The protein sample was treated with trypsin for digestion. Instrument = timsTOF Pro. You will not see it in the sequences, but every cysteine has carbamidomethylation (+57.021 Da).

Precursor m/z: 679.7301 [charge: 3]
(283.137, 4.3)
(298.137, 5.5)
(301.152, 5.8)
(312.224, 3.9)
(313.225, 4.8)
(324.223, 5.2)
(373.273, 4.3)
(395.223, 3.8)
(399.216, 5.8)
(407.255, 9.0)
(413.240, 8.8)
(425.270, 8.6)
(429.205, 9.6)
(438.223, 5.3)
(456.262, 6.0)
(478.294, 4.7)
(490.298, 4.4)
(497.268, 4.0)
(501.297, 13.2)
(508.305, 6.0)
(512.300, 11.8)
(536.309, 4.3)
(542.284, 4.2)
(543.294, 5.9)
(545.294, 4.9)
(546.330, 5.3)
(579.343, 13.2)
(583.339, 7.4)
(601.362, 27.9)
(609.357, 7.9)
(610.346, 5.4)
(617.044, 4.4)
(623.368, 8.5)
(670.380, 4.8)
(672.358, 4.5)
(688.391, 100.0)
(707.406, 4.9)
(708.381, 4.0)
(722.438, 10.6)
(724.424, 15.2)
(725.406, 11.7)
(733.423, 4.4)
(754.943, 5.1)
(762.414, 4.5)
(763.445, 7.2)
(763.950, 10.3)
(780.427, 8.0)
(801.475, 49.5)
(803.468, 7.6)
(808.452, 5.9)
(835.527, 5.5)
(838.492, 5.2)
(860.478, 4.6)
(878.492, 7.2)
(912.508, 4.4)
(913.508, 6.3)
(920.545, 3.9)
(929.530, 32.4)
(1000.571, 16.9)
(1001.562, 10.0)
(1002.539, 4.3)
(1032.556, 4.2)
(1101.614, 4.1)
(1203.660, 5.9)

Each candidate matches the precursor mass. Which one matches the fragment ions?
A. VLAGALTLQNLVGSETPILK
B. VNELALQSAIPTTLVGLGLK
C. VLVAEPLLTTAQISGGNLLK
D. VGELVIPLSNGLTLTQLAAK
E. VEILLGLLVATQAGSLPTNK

C
The b and y ions that match come to 0 for A, 0 for B, 12 for C, 2 for D and 0 for E.

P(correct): 0.99
Fragment ions:
internal AEP: 298.137
b(3): 312.224
internal PLL: 324.223
y(3): 373.273
internal PLLT: 425.270
y(9)-18^2+: 456.262
b(5): 512.300
y(6): 601.362
b(6): 609.357
y(7)-18: 670.380
y(7): 688.391
b(7): 722.438
y(15)^2+: 763.445
y(15)^2+ isotope: 763.950
y(8): 801.475
b(8): 835.527
y(9)-17: 912.508
y(9): 929.530
y(10): 1000.571
y(11): 1101.614